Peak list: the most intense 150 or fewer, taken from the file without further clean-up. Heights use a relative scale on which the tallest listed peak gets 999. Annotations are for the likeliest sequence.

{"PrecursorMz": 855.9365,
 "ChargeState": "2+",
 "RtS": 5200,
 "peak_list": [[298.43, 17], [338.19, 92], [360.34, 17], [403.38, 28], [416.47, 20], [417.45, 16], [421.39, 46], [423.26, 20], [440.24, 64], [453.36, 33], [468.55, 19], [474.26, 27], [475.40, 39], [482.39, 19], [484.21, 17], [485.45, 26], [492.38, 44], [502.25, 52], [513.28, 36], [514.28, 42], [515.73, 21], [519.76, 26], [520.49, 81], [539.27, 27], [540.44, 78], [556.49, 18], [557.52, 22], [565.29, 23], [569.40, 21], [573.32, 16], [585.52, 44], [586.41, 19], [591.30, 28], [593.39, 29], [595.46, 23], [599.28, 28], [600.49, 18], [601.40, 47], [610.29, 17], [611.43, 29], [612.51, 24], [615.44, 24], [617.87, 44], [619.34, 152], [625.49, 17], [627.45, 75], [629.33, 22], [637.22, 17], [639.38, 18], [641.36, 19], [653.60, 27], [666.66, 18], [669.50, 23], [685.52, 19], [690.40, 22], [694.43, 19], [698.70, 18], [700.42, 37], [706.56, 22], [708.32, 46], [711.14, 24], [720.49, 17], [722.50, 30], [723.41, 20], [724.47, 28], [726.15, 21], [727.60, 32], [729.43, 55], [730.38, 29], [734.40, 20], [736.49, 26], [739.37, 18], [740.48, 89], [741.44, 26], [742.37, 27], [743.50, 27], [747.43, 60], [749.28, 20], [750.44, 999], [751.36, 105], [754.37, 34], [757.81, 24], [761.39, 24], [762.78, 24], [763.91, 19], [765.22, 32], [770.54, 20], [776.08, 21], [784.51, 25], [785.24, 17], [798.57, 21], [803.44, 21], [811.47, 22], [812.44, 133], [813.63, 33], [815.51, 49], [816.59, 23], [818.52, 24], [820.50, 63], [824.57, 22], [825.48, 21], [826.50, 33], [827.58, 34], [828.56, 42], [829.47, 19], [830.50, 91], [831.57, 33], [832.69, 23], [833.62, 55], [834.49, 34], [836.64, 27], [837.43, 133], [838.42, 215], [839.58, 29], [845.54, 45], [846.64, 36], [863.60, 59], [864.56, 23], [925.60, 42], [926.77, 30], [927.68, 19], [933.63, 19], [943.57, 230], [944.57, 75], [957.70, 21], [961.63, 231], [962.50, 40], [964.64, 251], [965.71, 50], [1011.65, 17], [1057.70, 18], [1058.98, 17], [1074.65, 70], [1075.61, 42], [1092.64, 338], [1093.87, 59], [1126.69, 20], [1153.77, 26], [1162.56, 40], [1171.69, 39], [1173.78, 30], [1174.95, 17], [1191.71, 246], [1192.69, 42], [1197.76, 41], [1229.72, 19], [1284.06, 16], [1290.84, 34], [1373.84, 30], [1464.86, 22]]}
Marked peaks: 338.19 = y2, 453.36 = y3, 540.44 = y4, 750.44 = y6, 863.60 = y7, 964.64 = y8, 1092.64 = y9, 1191.71 = y10, 1290.84 = y11, 421.39 = b4, 520.49 = b5, 619.34 = b6, 747.43 = b7, 961.63 = b9, 1171.69 = b11, 1373.84 = b13, 845.54 = y7-H2O, 1074.65 = y9-H2O, 1173.78 = y10-H2O, 502.25 = b5-H2O, 601.40 = b6-H2O, 729.43 = b7-H2O, 830.50 = b8-H2O, 943.57 = b9-H2O, 1153.77 = b11-H2O, 492.38 = a5, 591.30 = a6, 751.36 = y6 13C, 864.56 = y7 13C, 962.50 = b9 13C, 965.71 = y8 13C, 1174.95 = y10-H2O 13C, 1192.69 = y10 13C
ID: TGFDVVQTLPLSDYR
Conf.: 99%
Lower-ranked matches: none found
Molecular formula: C77H119N19O25; Monoisotopic mass: 1709.8625 Da; Share of listed intensity explained: 51%; From protein: Uncharacterized protein (MXAN_4641, Q1D3G6); Protein positions: 515-529; Neutral mass: 1709.858 Da

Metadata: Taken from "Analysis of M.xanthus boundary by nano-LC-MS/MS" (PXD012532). The sample material stems from Myxococcus xanthus DK 1622. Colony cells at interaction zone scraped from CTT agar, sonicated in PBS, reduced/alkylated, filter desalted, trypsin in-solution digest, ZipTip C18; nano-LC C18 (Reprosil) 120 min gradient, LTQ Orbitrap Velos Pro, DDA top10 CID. Experimental condition: strain: DK1622; material: colony cells from interaction zone; medium: CTT agar (1.5%); pairing: wild type with wild type (non-boundary); genotype: wild type. The proteins had been digested by trypsin. Mass spectrometer: LTQ Orbitrap Velos. Fragmentation method: CID. The fragment scans are low resolution (about ±0.5 m/z).